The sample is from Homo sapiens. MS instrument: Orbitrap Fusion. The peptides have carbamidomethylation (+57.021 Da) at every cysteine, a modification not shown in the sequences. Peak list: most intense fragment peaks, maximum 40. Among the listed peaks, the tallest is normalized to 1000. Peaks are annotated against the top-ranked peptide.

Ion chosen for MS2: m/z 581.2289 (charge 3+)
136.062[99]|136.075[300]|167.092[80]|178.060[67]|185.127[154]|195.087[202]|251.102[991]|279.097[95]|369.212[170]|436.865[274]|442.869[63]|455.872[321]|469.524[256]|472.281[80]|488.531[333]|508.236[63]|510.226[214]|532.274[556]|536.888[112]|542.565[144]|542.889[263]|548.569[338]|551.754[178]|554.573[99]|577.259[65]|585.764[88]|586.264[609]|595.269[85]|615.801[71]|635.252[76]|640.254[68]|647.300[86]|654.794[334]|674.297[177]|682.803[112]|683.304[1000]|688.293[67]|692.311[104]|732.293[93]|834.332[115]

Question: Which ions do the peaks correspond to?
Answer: y12-H3PO4^2+ (683.304), a2 (251.102), y10-H3PO4^2+ (586.264), y4 (532.274), precursor-H3PO4^3+ (548.569), y11-H3PO4^2+ (654.794), y12^3+ (488.531), immonium Y (136.075), y13^3+ (542.889), y11^3+ (469.524), internal GH (195.087), y9^2+ (551.754), y3 (369.212), y1 (185.127), b2 (279.097), y12^2+ (732.293), y5 (647.300), internal GH-CO (167.092), y10^2+ (635.252), y8^2+ (508.236)

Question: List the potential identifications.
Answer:
1. DYGHS(+79.97)SSR(+10.01)DDYPSR(+10.01), 90%
2. DYGHSS(+79.97)SR(+10.01)DDYPSR(+10.01), 10%